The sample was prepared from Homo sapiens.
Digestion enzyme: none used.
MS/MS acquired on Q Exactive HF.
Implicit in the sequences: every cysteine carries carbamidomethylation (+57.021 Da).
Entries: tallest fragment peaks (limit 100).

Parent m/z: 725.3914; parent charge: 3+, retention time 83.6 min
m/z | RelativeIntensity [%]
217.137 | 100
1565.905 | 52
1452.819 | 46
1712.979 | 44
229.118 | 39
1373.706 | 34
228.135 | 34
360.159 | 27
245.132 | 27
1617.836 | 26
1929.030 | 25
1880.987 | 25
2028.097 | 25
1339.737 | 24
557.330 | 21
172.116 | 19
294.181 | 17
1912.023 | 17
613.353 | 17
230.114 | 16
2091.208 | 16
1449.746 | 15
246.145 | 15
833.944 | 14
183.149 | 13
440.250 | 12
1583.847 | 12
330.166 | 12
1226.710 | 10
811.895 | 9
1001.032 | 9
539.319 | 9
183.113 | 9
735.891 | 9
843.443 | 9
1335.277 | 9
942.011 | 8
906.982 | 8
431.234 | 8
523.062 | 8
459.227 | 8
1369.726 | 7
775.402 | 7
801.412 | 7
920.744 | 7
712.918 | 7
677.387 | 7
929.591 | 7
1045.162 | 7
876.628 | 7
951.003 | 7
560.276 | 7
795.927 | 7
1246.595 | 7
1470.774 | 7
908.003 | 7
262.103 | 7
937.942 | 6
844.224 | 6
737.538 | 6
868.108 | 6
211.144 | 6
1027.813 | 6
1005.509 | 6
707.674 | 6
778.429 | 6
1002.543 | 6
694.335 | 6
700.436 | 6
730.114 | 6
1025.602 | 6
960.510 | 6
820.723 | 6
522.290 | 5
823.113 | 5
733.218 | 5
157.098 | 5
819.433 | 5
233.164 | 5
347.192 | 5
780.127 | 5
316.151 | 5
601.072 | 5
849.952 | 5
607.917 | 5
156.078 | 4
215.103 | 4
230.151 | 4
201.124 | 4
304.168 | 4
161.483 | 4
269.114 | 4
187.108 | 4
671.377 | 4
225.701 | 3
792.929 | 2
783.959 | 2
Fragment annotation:
217.137: a2
228.135: y2-H2O
229.118: y2-NH3
245.132: b2
246.145: y2
316.151: internal DVT
330.166: y3-NH3
347.192: y3
360.159: b3
431.234: a4
440.250: internal PLTQ
459.227: b4
539.319: y5-H2O
557.330: y5
560.276: b5
775.402: b7
849.952: y14-NH3++
908.003: y15++
1617.836: b13
1929.030: b16
Leading candidate: MIDVTKSYYQKFLPLTQV 0.90
Modified residues: none; Molecular formula: C102H160N22O28S; Calculated monoisotopic mass: 2173.1493 Da; Explained intensity: 34%; Bond coverage: 8 of 17; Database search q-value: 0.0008; Protein: Dynactin subunit 5 (DCTN5, Q9BTE1); Species: Homo sapiens; Precursor neutral mass: 2173.152 Da; Order not fixed by the main ion series: M1-I2, K6-S7, Y8-L13, P14-L15, Q17-V18